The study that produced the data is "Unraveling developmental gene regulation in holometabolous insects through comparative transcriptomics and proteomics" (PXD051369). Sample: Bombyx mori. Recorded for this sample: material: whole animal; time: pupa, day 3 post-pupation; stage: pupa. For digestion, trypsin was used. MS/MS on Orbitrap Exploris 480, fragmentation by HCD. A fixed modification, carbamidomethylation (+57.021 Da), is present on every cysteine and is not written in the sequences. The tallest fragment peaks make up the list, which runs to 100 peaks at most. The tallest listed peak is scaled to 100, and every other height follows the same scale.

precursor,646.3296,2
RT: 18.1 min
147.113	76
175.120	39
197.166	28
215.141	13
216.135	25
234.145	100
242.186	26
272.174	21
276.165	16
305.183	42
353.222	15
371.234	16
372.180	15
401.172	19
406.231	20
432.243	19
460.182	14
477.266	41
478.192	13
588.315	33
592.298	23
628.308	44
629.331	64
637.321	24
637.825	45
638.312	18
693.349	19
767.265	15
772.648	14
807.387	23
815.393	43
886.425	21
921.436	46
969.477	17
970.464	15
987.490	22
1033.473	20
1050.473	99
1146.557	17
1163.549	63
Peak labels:
y2 234.15
y10 1050.47
y1 147.11
y11 1163.55
y9 921.44
precursor-NH3(2+) 637.83
b7 815.39
y3 305.18
y5 477.27
b2 242.19
y2-H2O 216.14
precursor-H2O(2+) 637.32
y6 592.30
y8 807.39
b9 987.49
b8 886.43
y4 406.23
y7 693.35
b9-H2O 969.48
b3 371.23
b9-NH3 970.46
b3-H2O 353.22
Peptide call: KLENNTN[Deamidated]ATASK
Match confidence: almost certain, 99%
Alternative assignments: none
Modifications: deamidation on N7
Calculated monoisotopic mass: 1290.6416 Da
Precursor error: +2.4 ppm
Matched intensity: 66%
Bond coverage: 11 of 11
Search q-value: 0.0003
Source protein: FK506-binding protein (FKBP45, Q4JI71)
Measured neutral mass: 1290.645 Da